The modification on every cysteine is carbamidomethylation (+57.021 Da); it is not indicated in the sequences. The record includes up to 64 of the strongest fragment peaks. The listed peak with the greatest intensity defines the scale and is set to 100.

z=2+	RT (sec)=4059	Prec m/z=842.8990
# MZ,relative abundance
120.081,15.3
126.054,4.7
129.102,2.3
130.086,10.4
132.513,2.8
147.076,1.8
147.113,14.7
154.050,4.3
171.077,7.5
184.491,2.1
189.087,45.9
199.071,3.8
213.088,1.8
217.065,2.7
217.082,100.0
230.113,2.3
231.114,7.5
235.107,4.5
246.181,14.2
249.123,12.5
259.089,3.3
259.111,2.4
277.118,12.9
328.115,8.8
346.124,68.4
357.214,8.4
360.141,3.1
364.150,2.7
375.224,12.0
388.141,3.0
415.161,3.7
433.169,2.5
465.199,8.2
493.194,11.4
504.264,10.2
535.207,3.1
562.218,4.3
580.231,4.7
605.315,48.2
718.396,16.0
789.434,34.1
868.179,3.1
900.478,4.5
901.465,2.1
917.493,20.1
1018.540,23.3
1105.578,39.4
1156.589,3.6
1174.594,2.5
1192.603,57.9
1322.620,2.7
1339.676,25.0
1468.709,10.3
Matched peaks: 147.113 = y1 +K | 246.181 = y2 +V | 375.224 = y3 +E | 504.264 = y4 +E | 605.315 = y5 +T | 718.396 = y6 +I | 789.434 = y7 +A | 917.493 = y8 +Q | 1018.540 = y9 +T | 1105.578 = y10 +S | 1192.603 = y11 +S | 1339.676 = y12 +F | 1468.709 = y13 +E | 217.082 = b2 +SE | 346.124 = b3 +E | 493.194 = b4 +F | 580.231 = b5 +S | 129.102 = y1-18 | 130.086 = y1-17 | 357.214 = y3-18 | 1174.594 = y11-18 | 199.071 = b2-18 | 328.115 = b3-18 | 562.218 = b5-18 | 189.087 = a2 | 465.199 = a4 | 230.113 = int TQ | 235.107 = int FS | 249.123 = int EF-28 | 277.118 = int EF | 360.141 = int TEE | 364.150 = int EFS | 120.081 = F immonium
Matches: {"SEEFSSTQAITEEVK": "99%"}
Theoretical neutral mass: 1683.7839 Da; Error: -0.3 ppm; Share of listed intensity explained: 90%; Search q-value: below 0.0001; Observed mass: 1683.783 Da; Order not fixed by the main ion series: S1-E2

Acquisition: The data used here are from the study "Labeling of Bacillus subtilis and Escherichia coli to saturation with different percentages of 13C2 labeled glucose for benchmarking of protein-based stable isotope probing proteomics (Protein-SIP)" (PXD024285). The study covers Escherichia coli and Bacillus subtilis subsp. subtilis 6051-HGW. Benchmark for protein-based stable isotope probing: Escherichia coli and Bacillus subtilis pure cultures were grown to saturation labeling with glucose in which 0 to 10% was replaced by single-carbon labeled 13C2 glucose (eight levels, triplicate cultures). Proteomes were measured to test algorithms estimating 13C content of peptides. Peptides were generated by digestion with trypsin. Instrument: Q Exactive Plus, HCD.